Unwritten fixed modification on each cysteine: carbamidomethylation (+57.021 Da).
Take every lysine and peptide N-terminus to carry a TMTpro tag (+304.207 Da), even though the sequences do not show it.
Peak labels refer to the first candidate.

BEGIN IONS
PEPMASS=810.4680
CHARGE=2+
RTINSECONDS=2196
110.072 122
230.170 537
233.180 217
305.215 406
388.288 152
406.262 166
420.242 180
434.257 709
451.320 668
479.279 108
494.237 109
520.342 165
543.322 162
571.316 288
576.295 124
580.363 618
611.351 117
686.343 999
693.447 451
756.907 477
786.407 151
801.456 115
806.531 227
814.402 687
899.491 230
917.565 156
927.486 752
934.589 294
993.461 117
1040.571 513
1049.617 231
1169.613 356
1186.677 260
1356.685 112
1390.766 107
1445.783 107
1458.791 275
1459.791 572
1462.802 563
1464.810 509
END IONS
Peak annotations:
  110.072 H immonium
  305.215 intact tag
  406.262 a1
  434.257 b1
  451.320 y1
  494.237 internal-HDQL
  543.322 a2
  571.316 b2
  580.363 y2
  686.343 b3
  693.447 y3
  786.407 a4
  801.456 precursor-H2O(2+)
  806.531 y4
  814.402 b4
  899.491 a5
  917.565 y5-NH3
  927.486 b5
  934.589 y5
  1040.571 b6
  1049.617 y6
  1169.613 b7
  1186.677 y7
Hits:
  EHDQLIEK: high, 99%
Calculated monoisotopic mass: 1618.9176 Da
Taxon: Homo sapiens
Measured neutral mass: 1618.921 Da

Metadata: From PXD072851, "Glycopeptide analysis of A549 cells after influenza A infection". Recorded for this sample: organism: Homo sapiens; influenza A virus; strain: A549; material: cells; fraction: F13. Cleavage enzyme: trypsin. Tandem mass spectra were obtained by HCD.